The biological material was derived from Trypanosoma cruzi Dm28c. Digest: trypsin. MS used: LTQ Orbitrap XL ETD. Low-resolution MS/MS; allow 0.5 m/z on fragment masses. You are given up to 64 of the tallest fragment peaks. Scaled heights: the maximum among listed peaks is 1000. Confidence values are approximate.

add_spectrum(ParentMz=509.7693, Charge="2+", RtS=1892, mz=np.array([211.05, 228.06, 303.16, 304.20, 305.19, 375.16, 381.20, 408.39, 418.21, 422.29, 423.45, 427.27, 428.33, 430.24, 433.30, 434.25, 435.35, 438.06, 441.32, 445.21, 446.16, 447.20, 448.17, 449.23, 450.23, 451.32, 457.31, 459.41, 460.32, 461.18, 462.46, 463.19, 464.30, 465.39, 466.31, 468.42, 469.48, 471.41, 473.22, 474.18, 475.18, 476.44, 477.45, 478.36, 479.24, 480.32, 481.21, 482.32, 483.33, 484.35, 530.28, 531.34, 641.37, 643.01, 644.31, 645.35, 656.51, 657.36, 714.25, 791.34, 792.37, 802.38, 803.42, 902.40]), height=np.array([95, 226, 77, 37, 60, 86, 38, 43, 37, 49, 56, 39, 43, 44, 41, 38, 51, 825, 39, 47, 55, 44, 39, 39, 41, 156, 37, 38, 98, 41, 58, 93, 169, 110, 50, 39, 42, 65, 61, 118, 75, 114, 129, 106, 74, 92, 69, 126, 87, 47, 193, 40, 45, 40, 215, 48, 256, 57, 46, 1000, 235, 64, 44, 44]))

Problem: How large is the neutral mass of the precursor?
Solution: The neutral mass is 1017.524 Da, from (m/z − 1.00728) × 2.

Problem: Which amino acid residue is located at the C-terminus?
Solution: Lysine, symbol K.

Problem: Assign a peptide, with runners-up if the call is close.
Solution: VQFNPQGTK
Certainty: 99%

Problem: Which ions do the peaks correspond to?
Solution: y3 305.19 | y4 433.30 | y5 530.28 | y6 644.31 | y7 791.34 | y8 2+ 460.32 | b2 228.06 | b3 375.16 | b6 714.25 | y8-NH3 902.40 | y8-H2O 2+ 451.32 | b2-NH3 211.05 | y5 iso1 531.34 | y6 iso1 645.35 | y7 iso1 792.37

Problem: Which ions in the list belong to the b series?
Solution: b2, b3 and b6.

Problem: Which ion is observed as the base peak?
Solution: The ion at m/z 791.34 is y7, corresponding to the last 7 residues (FNPQGTK), charge 1+.

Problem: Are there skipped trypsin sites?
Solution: It has none.

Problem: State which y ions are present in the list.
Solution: y3, y4, y5, y6, y7 and y8.